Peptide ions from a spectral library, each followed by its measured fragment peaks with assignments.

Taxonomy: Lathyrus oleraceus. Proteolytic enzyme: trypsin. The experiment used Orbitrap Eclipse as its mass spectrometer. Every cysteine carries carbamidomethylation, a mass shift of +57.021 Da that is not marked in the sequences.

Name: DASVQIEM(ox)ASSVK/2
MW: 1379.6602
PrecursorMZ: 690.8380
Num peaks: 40
147.112 13 y1+
159.076 37 a2+
159.112 26 int(SV-CO)
187.071 26 b2+
187.107 10 int(SV)
215.139 10
228.134 12 int(VQ)
238.082 8
246.108 11 a3+
256.093 89 b3-H2O+
274.103 55 b3+
315.167 15 int(SVQ)
327.166 11
333.213 14 y3+
355.161 48 b4-H2O+
373.172 9 b4+
420.245 19 y4+
430.241 8
491.283 16 y5+
495.750 30 y9-H2O++
501.223 11
638.318 23 y6+
685.348 8
703.362 38 y7-CH4SO+
767.360 82 y7+
816.445 45 y8-CH4SO+
872.448 9
877.413 14
880.443 93 y8+
926.492 10
927.477 21
943.484 8
944.503 53 y9-CH4SO+
990.491 19 y9-H2O+
991.475 37 y9-NH3+
1008.500 100 y9+
1037.441 8
1043.579 9 y10-CH4SO+
1107.568 14 y10+
1194.597 8 y11+
Estimated probability: 99%

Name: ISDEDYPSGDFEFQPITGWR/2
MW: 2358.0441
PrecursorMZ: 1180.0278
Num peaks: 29
115.888 5
136.075 12 Imm-Y
175.120 10 y1+
181.498 24
245.078 14 int(DE)
277.113 7
294.152 7
357.140 15 int(PSGD)
360.105 14 int(DED)
418.220 18 y3+
447.140 22 int(SDED)
519.264 14 y4+
560.224 15 b5+
592.191 10
610.198 12
729.407 78 y6+
818.892 10 y14++
819.385 12
857.467 17 y7+
1004.534 17 y8+
1133.568 13 y9+
1134.575 14 y9+ isotope
1280.631 21 y10+
1396.683 10
1452.706 11 y12+
1453.690 12
1540.722 18
1636.777 54 y14+
1637.785 100 y14+ isotope
Estimated probability: 99%

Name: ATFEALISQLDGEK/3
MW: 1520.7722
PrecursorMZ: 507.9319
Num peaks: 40
100.075 9
120.080 42 Imm-F
129.101 17 y1-H2O+
130.085 9 y1-NH3+
136.075 6
145.097 10 a2+
147.112 14 y1+
173.092 7 b2+
175.118 6
199.179 8
216.097 14 int(SQ)
221.128 8 int(TF-CO)
249.123 15 int(TF)
271.175 8
277.117 19 int(FE)
302.150 8 b3-H2O+
333.177 37 y3+
348.155 28 int(FEA)
431.192 11 b4-H2O+
444.219 10
448.204 38 y4+
456.318 14
461.240 8 int(FEAL)
502.230 14 b5-H2O+
520.240 22 b5+
544.276 8
561.288 55 y5+
588.305 10
615.313 23 b6-H2O+
633.324 20 b6+
672.320 22 y6-NH3+
689.346 19 y6+
716.470 25
723.327 7
758.363 10 y7-H2O+
759.353 8 y7-NH3+
776.377 100 y7+
883.487 7
889.463 25 y8+
1073.580 9 y10+
Estimated probability: 99%